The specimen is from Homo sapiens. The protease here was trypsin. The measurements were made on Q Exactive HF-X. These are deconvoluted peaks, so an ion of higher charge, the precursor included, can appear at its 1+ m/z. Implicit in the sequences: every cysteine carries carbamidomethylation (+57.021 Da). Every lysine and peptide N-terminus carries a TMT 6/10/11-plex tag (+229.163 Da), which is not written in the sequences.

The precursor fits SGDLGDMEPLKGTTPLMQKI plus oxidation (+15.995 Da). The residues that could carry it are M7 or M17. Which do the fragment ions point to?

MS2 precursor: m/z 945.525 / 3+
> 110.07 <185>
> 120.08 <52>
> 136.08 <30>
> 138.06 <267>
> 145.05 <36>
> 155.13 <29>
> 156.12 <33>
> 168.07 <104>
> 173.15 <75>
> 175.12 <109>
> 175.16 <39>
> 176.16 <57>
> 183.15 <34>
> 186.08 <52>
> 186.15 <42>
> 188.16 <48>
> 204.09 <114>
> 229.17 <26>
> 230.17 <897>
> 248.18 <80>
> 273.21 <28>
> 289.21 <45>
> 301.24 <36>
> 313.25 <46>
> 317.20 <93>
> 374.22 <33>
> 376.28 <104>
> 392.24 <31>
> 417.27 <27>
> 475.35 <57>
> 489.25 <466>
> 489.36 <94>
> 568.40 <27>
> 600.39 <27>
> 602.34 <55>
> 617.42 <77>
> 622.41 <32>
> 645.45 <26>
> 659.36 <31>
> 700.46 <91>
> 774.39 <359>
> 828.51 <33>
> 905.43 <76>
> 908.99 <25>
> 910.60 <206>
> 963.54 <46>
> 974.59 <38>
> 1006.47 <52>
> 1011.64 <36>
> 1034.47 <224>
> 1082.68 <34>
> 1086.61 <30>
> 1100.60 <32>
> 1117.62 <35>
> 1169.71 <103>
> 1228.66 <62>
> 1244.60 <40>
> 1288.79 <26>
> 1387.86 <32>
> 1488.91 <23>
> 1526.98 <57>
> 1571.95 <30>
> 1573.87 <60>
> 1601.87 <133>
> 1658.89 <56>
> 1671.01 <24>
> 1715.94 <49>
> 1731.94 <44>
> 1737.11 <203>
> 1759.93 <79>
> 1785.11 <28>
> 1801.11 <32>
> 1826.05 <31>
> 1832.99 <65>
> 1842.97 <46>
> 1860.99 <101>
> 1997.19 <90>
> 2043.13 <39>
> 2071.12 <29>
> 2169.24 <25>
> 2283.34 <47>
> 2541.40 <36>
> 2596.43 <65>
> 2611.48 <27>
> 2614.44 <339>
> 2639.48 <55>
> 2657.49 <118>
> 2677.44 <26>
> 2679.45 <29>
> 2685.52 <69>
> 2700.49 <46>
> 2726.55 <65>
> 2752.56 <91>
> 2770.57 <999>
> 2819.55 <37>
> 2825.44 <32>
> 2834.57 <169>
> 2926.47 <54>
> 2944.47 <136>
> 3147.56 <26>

It is on M17, making the peptide SGDLGDMEPLKGTTPLM[+15.9949]QKI. For b8 at 1034.47, b11 at 1601.87 and b14 at 1860.99, M17 gives a match and placement on M7 gives none.

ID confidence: high
Matched peaks: 230.17 is tag ion, 289.21 is a1, 317.20 is b1, 374.22 is b2, 489.25 is b3, 489.36 is y2, 568.40 is internal PLK, 600.39 is y3-17, 602.34 is b4, 617.42 is y3, 659.36 is b5, 700.46 is y4-64, 774.39 is b6, 905.43 is b7, 910.60 is y6-64, 974.59 is y6, 1006.47 is a8, 1011.64 is y7-64, 1034.47 is b8, 1169.71 is y9-64, 1244.60 is b10, 1526.98 is y10-64, 1573.87 is a11, 1601.87 is b11, 1658.89 is b12, 1731.94 is a13, 1737.11 is y12-64, 1759.93 is b13, 1801.11 is y12, 1832.99 is a14, 1842.97 is b14-18, 1860.99 is b14, 1997.19 is y14-64, 2043.13 is a16, 2071.12 is b16, 2169.24 is y16-64, 2639.48 is b19-64, 2834.57 is p